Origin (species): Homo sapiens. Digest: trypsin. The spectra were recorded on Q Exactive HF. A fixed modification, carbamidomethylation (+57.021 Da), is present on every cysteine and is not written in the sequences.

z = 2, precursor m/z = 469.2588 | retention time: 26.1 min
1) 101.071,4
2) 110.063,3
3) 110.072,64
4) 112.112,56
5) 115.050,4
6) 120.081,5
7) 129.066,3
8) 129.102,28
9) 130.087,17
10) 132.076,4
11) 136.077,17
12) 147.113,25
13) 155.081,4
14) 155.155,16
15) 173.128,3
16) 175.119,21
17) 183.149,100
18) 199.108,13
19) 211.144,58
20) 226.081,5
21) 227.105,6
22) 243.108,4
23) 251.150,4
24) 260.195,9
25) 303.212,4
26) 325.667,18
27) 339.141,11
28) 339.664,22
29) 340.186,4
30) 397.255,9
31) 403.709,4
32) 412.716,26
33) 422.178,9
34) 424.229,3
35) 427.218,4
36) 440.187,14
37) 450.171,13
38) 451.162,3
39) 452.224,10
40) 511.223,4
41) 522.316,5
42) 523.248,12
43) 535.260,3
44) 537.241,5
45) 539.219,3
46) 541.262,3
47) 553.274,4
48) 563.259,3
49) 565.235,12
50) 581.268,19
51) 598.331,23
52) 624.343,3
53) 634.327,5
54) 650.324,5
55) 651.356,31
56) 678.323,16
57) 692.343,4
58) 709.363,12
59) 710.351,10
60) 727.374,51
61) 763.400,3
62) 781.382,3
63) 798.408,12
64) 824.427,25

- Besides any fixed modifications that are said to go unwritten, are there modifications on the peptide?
  Nope.

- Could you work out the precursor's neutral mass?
  936.503 Da, found by subtracting 1.00728 from the m/z and multiplying the difference by 2.

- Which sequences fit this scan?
  LPEKEHGK
How sure: 0.90
Could also be: none

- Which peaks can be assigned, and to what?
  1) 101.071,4 [?]
2) 110.063,3 [?]
3) 110.072,64 [immonium H]
4) 112.112,56 [?]
5) 115.050,4 [?]
6) 120.081,5 [?]
7) 129.066,3 [?]
8) 129.102,28 [y1-H2O+]
9) 130.087,17 [y1-NH3+]
10) 132.076,4 [?]
11) 136.077,17 [?]
12) 147.113,25 [y1+]
13) 155.081,4 [?]
14) 155.155,16 [?]
15) 173.128,3 [?]
16) 175.119,21 [?]
17) 183.149,100 [a2+]
18) 199.108,13 [internal PE-CO]
19) 211.144,58 [b2+]
20) 226.081,5 [?]
21) 227.105,6 [internal PE]
22) 243.108,4 [?]
23) 251.150,4 [?]
24) 260.195,9 [?]
25) 303.212,4 [?]
26) 325.667,18 [?]
27) 339.141,11 [?]
28) 339.664,22 [?]
29) 340.186,4 [b3+]
30) 397.255,9 [?]
31) 403.709,4 [y7-H2O++]
32) 412.716,26 [y7++]
33) 422.178,9 [?]
34) 424.229,3 [?]
35) 427.218,4 [?]
36) 440.187,14 [?]
37) 450.171,13 [?]
38) 451.162,3 [?]
39) 452.224,10 [y4-H2O+]
40) 511.223,4 [?]
41) 522.316,5 [?]
42) 523.248,12 [?]
43) 535.260,3 [?]
44) 537.241,5 [?]
45) 539.219,3 [?]
46) 541.262,3 [?]
47) 553.274,4 [?]
48) 563.259,3 [?]
49) 565.235,12 [?]
50) 581.268,19 [?]
51) 598.331,23 [y5+]
52) 624.343,3 [?]
53) 634.327,5 [?]
54) 650.324,5 [?]
55) 651.356,31 [?]
56) 678.323,16 [internal PEKEHG]
57) 692.343,4 [?]
58) 709.363,12 [y6-H2O+]
59) 710.351,10 [y6-NH3+]
60) 727.374,51 [y6+]
61) 763.400,3 [?]
62) 781.382,3 [?]
63) 798.408,12 [?]
64) 824.427,25 [y7+]

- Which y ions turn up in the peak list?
  y1, y5, y6 and y7.

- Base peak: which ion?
  The m/z 183.149 peak is a2+, meaning the first 2 residues (LP), charge 1+, minus CO.

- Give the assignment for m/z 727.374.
  The signal at m/z 727.374 corresponds to y6+, namely the last 6 residues (EKEHGK), charge 1+.

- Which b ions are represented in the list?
  b2 and b3.